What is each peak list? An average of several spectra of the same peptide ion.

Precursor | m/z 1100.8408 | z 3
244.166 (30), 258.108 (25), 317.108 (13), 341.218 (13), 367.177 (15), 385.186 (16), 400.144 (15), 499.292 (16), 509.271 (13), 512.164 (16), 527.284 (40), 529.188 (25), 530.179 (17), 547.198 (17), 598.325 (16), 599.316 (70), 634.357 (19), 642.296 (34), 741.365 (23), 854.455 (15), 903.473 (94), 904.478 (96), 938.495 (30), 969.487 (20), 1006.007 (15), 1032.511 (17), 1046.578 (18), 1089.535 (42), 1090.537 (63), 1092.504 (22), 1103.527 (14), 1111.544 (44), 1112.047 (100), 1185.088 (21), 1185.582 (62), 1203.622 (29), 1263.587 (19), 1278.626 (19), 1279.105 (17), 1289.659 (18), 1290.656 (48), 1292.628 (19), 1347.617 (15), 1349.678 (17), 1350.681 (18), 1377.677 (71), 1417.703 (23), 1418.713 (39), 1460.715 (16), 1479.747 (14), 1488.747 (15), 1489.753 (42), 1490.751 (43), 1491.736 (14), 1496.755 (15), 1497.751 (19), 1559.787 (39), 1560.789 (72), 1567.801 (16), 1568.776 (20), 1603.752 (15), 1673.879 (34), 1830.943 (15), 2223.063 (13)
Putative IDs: {"SN[+0.9840]NTEPTWFPDSQN[+0.9840]LAFTSDQAGRPQVYK": 0.60, "SNN[+0.9840]TEPTWFPDSQN[+0.9840]LAFTSDQAGRPQVYK": 0.30}
Positional isomers that this scan does not fully resolve.
Matched peaks (top candidate): 317.108 = b3, 367.177 = int. PTW-H2O, 385.186 = int. PTW, 400.144 = b4-H2O, 529.188 = b5-H2O, 530.179 = b5-NH3, 547.198 = b5, 634.357 = y5, 1006.007 = y18 2+, 1046.578 = y9, 1103.527 = y20-NH3 2+, 1112.047 = y20 2+, 1185.582 = y21 2+, 1278.626 = y22 2+, 1349.678 = y12, 1350.681 = y12 isotope, 1377.677 = y24 2+, 1479.747 = y13-NH3, 1496.755 = y13, 1497.751 = y13 isotope, 1567.801 = y14, 2223.063 = y20

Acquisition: The sample analysed here came from Escherichia coli. Fragmentation type: HCD.